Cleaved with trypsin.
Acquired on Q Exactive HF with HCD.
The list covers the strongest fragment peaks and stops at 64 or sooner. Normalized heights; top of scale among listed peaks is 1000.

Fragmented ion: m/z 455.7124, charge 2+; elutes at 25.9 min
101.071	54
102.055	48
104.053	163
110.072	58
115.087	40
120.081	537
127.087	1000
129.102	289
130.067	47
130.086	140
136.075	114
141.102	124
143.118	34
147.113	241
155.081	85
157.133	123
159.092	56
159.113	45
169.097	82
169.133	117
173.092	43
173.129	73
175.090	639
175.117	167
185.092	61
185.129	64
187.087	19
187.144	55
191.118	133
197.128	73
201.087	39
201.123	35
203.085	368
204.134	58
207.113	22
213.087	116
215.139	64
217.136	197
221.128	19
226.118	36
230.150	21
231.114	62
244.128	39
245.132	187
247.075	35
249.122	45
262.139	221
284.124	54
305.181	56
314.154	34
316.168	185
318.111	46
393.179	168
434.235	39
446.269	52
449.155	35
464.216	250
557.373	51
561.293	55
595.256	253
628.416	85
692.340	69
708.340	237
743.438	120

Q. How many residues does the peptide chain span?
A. 8 residues in total.

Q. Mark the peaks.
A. [(147.113, "y1 +K"), (262.139, "y2 +D"), (393.179, "y3 +M"), (464.216, "y4 +A"), (595.256, "y5 +M"), (708.340, "y6 +L"), (203.085, "b2 +AM"), (316.168, "b3 +L"), (129.102, "y1-H2O"), (130.086, "y1-NH3"), (244.128, "y2-H2O"), (175.090, "a2"), (318.111, "internal-AMD"), (449.155, "internal-MAMD"), (104.053, "M immonium")]

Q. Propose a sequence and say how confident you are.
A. AMLMAMDK
Conf.: 99%